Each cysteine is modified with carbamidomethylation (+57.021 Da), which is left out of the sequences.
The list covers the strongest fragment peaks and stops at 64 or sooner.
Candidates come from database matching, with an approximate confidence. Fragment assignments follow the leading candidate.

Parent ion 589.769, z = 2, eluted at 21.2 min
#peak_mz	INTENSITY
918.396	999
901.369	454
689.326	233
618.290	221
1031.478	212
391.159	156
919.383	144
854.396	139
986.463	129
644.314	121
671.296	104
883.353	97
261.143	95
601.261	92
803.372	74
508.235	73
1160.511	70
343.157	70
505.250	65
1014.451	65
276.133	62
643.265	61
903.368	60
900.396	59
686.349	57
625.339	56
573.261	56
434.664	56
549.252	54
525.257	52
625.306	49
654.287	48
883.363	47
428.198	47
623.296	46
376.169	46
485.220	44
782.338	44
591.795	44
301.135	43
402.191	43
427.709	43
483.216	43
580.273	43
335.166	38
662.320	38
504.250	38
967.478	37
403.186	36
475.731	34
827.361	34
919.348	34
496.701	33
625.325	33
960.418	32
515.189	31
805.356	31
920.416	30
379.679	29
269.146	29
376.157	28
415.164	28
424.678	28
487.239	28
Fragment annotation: 261.143 -> y2+, 376.169 -> y3+, 276.133 -> b2+, 391.159 -> b3+, 504.250 -> b4+, 618.290 -> b5+, 689.326 -> b6+, 803.372 -> b7+, 402.191 -> b7++, 918.396 -> b8+, 1031.478 -> b9+, 601.261 -> b5-NH3+, 301.135 -> b5-NH3++, 625.325 -> b6-CH4SO+, 854.396 -> b8-CH4SO+, 900.396 -> b8-H2O+, 901.369 -> b8-NH3+, 967.478 -> b9-CH4SO+, 1014.451 -> b9-NH3+
First choice: M[+15.9949]KDLNANDLE
ID confidence: 0.50
Competing matches: M[+15.9949]KDLNANDIE - 0.50
Precursor neutral mass: 1177.523 Da

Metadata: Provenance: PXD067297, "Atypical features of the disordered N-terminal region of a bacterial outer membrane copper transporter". The biological source of the sample is Caulobacter vibrioides NA1000. Recorded for this sample: strain: NA1000; medium: PYE. The sample was digested using trypsin. The peptides were measured on timsTOF Pro.